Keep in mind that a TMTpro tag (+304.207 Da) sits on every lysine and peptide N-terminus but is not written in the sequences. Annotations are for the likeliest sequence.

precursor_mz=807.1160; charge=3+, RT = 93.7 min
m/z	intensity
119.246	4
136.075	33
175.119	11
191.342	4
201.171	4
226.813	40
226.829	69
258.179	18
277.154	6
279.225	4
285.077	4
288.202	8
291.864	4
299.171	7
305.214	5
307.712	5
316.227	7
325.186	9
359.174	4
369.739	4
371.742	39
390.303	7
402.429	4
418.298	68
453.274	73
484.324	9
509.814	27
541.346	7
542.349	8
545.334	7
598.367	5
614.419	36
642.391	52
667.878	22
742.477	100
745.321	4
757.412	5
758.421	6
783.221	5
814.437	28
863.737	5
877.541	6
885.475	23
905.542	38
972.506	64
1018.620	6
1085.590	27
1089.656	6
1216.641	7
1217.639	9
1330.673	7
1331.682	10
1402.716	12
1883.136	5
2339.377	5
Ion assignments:
y_1 +R: 175.119
y_2 +L: 288.202
y_4 +PV: 484.324
y_5 +G: 541.346
y_6 +T: 642.391
y_7 +D: 757.412
y_8 +G: 814.437
y_9 +A: 885.475
y_10 +S: 972.506
y_11 +L: 1085.590
y_12 +M: 1216.641
y_13 +N: 1330.673
b_1 +I: 418.298
b_3 +PV: 614.419
b_4 +Q: 742.477
b_5 +Y: 905.542
b_6 +L: 1018.620
b_7 +A: 1089.656
a_1: 390.303
a_5: 877.541
internal YL: 277.154
internal LAN: 299.171
internal PVQ: 325.186
internal NML: 359.174
Imm-Y: 136.075
cleaved tag: 305.214
y_12 iso1: 1217.639
y_13 iso1: 1331.682
Candidate: IPVQYLANMLSAGDTGPVLR [0.99]
Mods: only the fixed ones; Calculated monoisotopic mass: 2418.3266 Da; Intensity explained: 60%; Cleavages seen: 17 of 19; Stretches of unproven order: P2-V3, P17-V18

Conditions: Cleavage enzyme: trypsin. The measurements were made on Orbitrap Fusion Lumos.